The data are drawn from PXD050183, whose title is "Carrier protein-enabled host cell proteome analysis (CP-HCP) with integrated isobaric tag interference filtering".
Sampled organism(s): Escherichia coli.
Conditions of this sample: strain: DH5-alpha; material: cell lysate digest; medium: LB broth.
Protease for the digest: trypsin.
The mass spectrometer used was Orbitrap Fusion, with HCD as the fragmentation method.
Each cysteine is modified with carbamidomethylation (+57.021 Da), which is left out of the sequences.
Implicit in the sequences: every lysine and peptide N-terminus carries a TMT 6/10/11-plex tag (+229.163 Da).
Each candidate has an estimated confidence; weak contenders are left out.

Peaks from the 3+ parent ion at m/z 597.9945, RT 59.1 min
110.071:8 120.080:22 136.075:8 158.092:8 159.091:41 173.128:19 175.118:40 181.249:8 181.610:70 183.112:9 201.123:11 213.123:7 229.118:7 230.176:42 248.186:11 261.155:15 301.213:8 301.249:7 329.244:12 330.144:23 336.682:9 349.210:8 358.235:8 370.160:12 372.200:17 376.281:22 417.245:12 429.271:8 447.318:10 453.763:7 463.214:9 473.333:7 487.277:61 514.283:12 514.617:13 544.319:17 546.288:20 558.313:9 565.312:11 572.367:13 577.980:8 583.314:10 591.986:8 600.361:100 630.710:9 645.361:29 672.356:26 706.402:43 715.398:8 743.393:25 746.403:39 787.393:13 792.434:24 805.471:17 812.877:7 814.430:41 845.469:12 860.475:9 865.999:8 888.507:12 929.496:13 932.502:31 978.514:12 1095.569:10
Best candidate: AQENAAWFTALANR, 90%
PTMs: only the fixed ones
Elemental formula: C77[13C]4H123N22[15N]O23
Precursor mass error: +19.5 ppm
Explained intensity: 28%
Bonds covered: 10 of 13
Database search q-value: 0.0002
From protein: DNA polymerase III subunit delta (holA, P28630)
Protein positions: 120-133
Precursor neutral mass: 1790.962 Da
Order not shown by the fragments: A10-N13
Peak labels: imm(W) 159.091, b6 814.430, y1 175.118, y6 645.361, b4 672.356, b5 743.393, y7 792.434, imm(F) 120.080, y5 544.319, y8 978.514, b3 558.313, y1-NH3 158.092, b1 301.213, precursor-H2O+++ 591.986, a5 715.398, b2 429.271